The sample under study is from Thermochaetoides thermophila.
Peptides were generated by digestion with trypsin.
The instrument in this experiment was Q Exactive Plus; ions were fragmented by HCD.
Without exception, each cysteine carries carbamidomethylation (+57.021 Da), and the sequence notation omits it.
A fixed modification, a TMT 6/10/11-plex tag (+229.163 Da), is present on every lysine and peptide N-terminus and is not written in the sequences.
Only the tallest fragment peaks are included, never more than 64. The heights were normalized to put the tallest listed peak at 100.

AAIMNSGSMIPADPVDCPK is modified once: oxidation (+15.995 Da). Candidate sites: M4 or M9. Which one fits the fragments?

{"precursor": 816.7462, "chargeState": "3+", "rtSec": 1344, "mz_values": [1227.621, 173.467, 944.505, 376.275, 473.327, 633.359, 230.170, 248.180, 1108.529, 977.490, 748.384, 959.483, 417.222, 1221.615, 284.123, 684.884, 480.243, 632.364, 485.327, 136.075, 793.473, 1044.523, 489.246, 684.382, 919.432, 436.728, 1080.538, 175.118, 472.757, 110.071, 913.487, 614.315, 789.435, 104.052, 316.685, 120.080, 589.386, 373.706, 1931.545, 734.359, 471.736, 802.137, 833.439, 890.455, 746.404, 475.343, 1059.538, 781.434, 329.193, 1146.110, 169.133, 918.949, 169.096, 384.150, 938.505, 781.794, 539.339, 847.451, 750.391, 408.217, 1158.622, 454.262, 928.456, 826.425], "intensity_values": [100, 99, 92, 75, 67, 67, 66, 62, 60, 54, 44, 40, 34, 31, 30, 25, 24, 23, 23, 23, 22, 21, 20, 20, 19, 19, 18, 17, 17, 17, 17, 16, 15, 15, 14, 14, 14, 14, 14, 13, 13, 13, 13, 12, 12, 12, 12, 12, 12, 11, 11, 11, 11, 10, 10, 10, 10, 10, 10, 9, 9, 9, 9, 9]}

b4 at 632.364, b6 at 833.439 and b8 at 977.490 can be explained by M4 but not by M9. The modification resides on M4; written in full, AAIM[Oxidation]NSGSMIPADPVDCPK.

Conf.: confident, 99%
Annotated peaks: 1227.621 [y9]; 944.505 [y6]; 376.275 [y1]; 473.327 [y2]; 633.359 [y3]; 230.170 [cleaved tag]; 1108.529 [b9]; 977.490 [b8]; 748.384 [y4]; 959.483 [b8-H2O]; 1221.615 [b10]; 284.123 [int(PAD)]; 480.243 [int(PADPV)]; 632.364 [b4]; 485.327 [b3]; 1080.538 [a9]; 472.757 [y6 2+]; 913.487 [b8-CH4SO]; 614.315 [y9 2+]; 104.052 [Imm-M]; 833.439 [b6]; 890.455 [b7]; 746.404 [b5]; 1059.538 [y7]; 169.096 [int(PA)]; 847.451 [y5]